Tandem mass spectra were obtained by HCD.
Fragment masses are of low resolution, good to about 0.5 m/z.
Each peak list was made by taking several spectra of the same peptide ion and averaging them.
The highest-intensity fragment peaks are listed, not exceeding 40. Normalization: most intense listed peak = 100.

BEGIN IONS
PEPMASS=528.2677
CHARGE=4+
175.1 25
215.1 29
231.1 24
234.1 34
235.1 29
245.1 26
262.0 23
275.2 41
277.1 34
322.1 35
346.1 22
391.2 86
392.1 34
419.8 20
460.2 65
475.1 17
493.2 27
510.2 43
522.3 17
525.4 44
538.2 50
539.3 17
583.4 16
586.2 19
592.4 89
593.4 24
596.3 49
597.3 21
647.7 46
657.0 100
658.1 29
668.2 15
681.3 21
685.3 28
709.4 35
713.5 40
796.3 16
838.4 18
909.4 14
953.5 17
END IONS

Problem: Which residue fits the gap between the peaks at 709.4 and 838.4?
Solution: The distance between the peaks is 129.0, which fits the residue mass of glutamate (E), 129.0.

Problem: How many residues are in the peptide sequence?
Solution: Length: 17 residues.

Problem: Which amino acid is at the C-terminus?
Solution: Residue: lysine (K).

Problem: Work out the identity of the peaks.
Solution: 275.2 is y2 | 525.4 is y4 | 596.3 is y5 | 709.4 is y6 | 838.4 is y7 | 419.8 is y7++ | 953.5 is y8 | 592.4 is y10++ | 657.0 is y11++ | 713.5 is y12++ | 277.1 is b2 | 391.2 is b3 | 538.2 is b4 | 685.3 is b5 | 583.4 is y10-H2O++ | 668.2 is b5-NH3 | 909.4 is b7-H2O or b15-H2O++ | 539.3 is b4 isotope | 597.3 is y5 isotope

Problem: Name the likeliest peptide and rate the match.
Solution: YLNFFLEDDDELAHIKK
Certainty: 0.99

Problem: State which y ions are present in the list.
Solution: y2, y4, y5, y6, y7, y8, y10, y11 and y12.

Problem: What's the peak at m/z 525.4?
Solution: m/z 525.4 = y4; the last 4 residues (HIKK), charge 1+.

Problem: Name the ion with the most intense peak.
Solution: The ion y11++ accounts for m/z 657.0: the last 11 residues (EDDDELAHIKK), charge 2+.